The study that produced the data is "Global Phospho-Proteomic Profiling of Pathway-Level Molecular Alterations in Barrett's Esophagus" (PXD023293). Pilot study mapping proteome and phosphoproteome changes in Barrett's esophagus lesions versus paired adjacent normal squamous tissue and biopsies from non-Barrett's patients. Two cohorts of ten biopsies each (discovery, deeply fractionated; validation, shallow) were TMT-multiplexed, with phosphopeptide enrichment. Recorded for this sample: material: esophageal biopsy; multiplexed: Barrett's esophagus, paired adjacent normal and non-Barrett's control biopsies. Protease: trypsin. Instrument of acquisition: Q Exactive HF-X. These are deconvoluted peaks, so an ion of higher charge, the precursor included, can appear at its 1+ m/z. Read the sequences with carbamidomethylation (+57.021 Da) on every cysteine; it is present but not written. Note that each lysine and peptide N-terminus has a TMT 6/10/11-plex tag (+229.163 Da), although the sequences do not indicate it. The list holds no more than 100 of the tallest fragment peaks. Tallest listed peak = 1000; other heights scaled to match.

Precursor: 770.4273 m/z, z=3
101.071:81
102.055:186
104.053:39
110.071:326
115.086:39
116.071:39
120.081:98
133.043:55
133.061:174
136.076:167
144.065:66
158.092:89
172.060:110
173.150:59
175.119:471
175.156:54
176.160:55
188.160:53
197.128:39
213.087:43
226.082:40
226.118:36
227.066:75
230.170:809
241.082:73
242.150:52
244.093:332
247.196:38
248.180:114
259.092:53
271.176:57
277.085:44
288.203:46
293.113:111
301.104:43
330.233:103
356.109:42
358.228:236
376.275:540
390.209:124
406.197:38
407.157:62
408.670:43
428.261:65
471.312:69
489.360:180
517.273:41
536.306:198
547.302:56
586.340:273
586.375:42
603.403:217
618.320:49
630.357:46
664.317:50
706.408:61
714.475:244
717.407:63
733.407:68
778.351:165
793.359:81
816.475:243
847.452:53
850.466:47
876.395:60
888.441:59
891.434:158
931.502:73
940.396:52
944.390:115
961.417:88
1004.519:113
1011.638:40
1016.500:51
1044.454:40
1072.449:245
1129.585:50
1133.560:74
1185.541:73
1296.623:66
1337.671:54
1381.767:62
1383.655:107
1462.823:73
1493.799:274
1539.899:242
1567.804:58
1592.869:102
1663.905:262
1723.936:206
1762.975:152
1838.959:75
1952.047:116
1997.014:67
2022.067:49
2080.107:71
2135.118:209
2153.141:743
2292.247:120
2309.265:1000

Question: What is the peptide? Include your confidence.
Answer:
1. QLDFNSSKDVAVMQLR, probability 99%

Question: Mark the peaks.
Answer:
mz,ion
175.119,y1+
288.203,y2+
547.302,y4+
717.407,y6+
816.475,y7+
931.502,y8+
1462.823,y11+
1723.936,y13+
1838.959,y14+
1952.047,y15+
358.228,b1+
471.312,b2+
586.340,b3+
733.407,b4+
847.452,b5+
1493.799,b9+
1592.869,b10+
1663.905,b11+
1762.975,b12+
2022.067,b14+
158.092,y1-NH3+
271.176,y2-NH3+
330.233,a1+
2309.265,prec+
101.071,Q immonium
104.053,M immonium
120.081,F immonium
230.170,tag ion

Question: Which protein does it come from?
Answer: Coatomer subunit alpha (COPA, P53621), residues 343 to 358.

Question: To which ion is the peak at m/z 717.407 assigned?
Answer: The identity of the m/z 717.407 peak is y6+: the last 6 residues (AVMQLR), charge 1+.

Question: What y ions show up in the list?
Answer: y1, y2, y4, y6, y7, y8, y11, y13, y14 and y15.

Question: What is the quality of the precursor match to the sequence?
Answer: The calculated m/z equals 770.4278; accordingly, the error equals -0.6 ppm.